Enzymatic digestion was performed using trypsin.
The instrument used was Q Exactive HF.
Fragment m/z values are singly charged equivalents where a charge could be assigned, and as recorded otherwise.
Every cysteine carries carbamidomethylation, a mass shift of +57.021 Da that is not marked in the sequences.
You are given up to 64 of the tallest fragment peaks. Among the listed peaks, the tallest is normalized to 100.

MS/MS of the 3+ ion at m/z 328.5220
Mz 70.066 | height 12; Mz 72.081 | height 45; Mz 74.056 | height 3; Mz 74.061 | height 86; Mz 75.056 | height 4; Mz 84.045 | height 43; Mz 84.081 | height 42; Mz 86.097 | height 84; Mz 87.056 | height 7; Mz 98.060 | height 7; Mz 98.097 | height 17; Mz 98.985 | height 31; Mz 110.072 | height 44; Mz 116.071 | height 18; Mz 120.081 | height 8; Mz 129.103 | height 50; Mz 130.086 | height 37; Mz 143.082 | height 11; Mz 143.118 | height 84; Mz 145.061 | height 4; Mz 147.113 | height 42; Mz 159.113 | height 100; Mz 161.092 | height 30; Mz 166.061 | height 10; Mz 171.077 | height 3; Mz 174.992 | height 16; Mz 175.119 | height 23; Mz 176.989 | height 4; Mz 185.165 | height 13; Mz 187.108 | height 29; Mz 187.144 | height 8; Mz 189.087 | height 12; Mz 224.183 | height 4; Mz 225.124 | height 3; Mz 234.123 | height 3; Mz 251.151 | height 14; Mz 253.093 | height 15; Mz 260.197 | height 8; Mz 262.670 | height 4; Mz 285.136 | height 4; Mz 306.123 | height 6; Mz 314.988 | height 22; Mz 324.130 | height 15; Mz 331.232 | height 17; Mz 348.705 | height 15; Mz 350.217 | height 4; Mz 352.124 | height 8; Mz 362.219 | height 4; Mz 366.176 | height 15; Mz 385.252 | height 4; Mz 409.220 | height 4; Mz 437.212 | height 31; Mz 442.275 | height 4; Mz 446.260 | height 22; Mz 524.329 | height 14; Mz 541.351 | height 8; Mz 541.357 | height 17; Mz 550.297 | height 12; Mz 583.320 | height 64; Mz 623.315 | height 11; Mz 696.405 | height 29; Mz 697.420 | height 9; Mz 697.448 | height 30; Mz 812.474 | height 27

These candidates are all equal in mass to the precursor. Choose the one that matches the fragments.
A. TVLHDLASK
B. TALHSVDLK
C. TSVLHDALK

Pick C, TSVLHDALK. Series b and y, matched ions: 2 for A, 3 for B and 9 for C.

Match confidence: secure, 99%
Ion assignments: 147.113 y(1) +K, 74.061 y(1)²⁺, 260.197 y(2) +L, 331.232 y(3) +A, 446.260 y(4) +D, 583.320 y(5) +H, 696.405 y(6) +L, 348.705 y(6)²⁺, 189.087 b(2) +TS, 129.103 y(1)-H2O, 130.086 y(1)-NH3, 171.077 b(2)-H2O, 161.092 a(2), 324.130 int(HDA), 350.217 int(VLH), 366.176 int(LHD), 437.212 int(LHDA), 72.081 immonium V, 84.081 immonium K-NH3, 86.097 immonium L/I, 110.072 immonium H